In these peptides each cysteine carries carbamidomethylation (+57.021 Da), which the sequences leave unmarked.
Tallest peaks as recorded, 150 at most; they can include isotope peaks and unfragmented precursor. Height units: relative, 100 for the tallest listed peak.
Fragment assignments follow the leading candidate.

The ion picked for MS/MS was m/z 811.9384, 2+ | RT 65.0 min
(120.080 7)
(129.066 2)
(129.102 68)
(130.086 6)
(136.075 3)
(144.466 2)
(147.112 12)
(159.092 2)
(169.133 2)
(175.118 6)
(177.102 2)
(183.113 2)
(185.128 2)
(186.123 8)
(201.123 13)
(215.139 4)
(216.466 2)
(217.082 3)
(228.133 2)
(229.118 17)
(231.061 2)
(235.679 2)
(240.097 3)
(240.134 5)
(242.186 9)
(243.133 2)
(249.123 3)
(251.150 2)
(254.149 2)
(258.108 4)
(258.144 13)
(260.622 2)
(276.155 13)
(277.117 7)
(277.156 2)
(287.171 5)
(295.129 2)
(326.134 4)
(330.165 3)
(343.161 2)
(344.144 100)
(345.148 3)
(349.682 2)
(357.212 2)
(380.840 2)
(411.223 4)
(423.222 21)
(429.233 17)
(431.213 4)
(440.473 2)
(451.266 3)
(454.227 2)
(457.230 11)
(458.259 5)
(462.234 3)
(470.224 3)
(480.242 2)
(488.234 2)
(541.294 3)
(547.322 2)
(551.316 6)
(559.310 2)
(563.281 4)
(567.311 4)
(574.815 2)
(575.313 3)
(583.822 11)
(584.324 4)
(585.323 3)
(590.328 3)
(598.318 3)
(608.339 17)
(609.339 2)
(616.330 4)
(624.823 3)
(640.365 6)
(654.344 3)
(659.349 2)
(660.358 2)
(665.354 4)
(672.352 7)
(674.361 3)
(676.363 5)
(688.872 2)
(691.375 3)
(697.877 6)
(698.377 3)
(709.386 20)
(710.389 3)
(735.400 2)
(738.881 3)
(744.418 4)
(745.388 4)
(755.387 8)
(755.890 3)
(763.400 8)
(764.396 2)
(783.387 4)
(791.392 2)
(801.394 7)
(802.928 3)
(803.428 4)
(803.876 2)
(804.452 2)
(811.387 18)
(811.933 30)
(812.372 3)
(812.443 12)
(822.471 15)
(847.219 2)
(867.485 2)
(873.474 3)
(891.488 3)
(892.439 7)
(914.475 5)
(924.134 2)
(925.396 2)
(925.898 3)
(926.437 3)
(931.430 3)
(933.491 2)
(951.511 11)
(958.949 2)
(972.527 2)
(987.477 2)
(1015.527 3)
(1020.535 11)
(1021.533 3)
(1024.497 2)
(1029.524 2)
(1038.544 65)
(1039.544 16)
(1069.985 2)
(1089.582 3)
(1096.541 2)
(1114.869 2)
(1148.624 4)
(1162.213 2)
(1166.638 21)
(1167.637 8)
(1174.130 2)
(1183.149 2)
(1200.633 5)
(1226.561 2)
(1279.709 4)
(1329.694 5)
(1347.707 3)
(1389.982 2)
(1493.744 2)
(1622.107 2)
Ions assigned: y_1 (147.112) | y_2 (276.155) | y_3 (423.222) | y_4 (551.316) | y_5 (608.339) | y_6 (709.386) | y_7 (822.471) | y_8 (951.511) | y_9 (1038.544) | y_10 (1166.638) | y_10^2+ (583.822) | y_11 (1279.709) | y_11^2+ (640.365) | y_12^2+ (697.877) | y_13^2+ (755.387) | b_2 (229.118) | b_3 (344.144) | b_4 (457.230) | b_6 (672.352) | b_7 (801.394) | b_8 (914.475) | b_9 (1015.527) | b_11 (1200.633) | b_12 (1347.707) | b_12^2+ (674.361) | b_13^2+ (738.881) | y_1-H2O (129.102) | y_1-NH3 (130.086) | y_2-H2O (258.144) | y_5-H2O (590.328) | y_6-H2O (691.375) | y_7-H2O (804.452) | y_9-H2O (1020.535) | y_10-H2O (1148.624) | y_10-H2O^2+ (574.815) | y_10-NH3^2+ (575.313) | y_12-H2O^2+ (688.872) | b_3-H2O (326.134) | b_5-H2O (567.311) | b_6-H2O (654.344) | b_7-H2O (783.387) | b_12-H2O (1329.694) | b_12-H2O^2+ (665.354) | a_2 (201.123) | a_4 (429.233) | prec-H2O^2+ (802.928) | prec^2+ (811.933) | internal-GK (186.123) | internal-LT (215.139) | internal-SE (217.082) | internal-DD (231.061) | internal-LK (242.186) | internal-EL (243.133) | internal-FE-CO (249.123) | internal-FE (277.117) | internal-TGK (287.171) | internal-SEL (330.165) | internal-DLK (357.212) | internal-SELT (431.213) | internal-LKSE (458.259) | internal-GKFE (462.234) | F immonium (120.080) | y_2 13C (277.156) | b_3 13C (345.148) | y_10^2+ 13C (584.324) | y_5 13C (609.339) | y_12^2+ 13C (698.377) | y_6 13C (710.389) | y_13^2+ 13C (755.890) | prec-H2O^2+ 13C (803.428) | y_9-H2O 13C (1021.533) | y_9 13C (1039.544) | y_10 13C (1167.637)
Candidates:
1. LDDLKSELTGKFEK, 0.99
PTMs: none
Chemical formula: C72H119N17O25
Intensity explained: 77%
Cleavages seen: 13 of 13
Protein match: Annexin A5 (ANXA5, P08758)
Position in protein: 66-79

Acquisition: The sample derives from Homo sapiens. Conditions of this sample: clinical group: histologically normal; time: fetal; material: testis; extract: basic reversed-phase peptide fractionation; method: basic reversed-phase fractionation, LTQ Orbitrap Elite; fraction: 29. Method used for fragmentation: HCD.